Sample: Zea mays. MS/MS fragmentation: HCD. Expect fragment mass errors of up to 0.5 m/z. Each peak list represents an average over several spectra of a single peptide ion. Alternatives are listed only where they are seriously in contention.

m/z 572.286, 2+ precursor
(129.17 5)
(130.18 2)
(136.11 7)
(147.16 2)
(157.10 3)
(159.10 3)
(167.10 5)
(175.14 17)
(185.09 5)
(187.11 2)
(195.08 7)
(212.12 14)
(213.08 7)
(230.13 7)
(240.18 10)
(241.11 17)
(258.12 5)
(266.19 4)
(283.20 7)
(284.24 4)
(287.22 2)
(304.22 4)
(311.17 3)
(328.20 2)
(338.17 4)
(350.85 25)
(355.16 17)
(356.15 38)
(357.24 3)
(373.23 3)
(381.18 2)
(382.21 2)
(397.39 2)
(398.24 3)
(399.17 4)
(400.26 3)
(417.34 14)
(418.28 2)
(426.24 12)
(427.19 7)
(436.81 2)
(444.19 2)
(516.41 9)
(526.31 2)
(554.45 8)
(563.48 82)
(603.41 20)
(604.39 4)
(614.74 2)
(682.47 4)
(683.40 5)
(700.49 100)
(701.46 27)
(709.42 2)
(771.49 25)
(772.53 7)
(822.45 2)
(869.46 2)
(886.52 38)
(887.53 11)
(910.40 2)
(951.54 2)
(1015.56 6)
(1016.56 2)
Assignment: QEDAPSVLER [firm]
PTMs: none
Chemical formula: C47H78N14O19
Fragment matches:
157.10 → y1-18
175.14 → y1
230.13 → a2
240.18 → b2-18
241.11 → b2-17
258.12 → b2
287.22 → y2-17
304.22 → y2
350.85 → y6^2
355.16 → b3-18
356.15 → b3-17
357.24 → b3-17 iso1
373.23 → b3
417.34 → y3
418.28 → y3 iso1
426.24 → b4-18
444.19 → b4
516.41 → y4
563.48 → p-18^2
603.41 → y5
604.39 → y5 iso1
682.47 → y6-18
683.40 → y6-17
700.49 → y6
701.46 → y6 iso1
709.42 → b7-18
771.49 → y7
772.53 → y7 iso1
822.45 → b8-18
886.52 → y8
887.53 → y8 iso1
951.54 → b9-18
1015.56 → y9
1016.56 → y9 iso1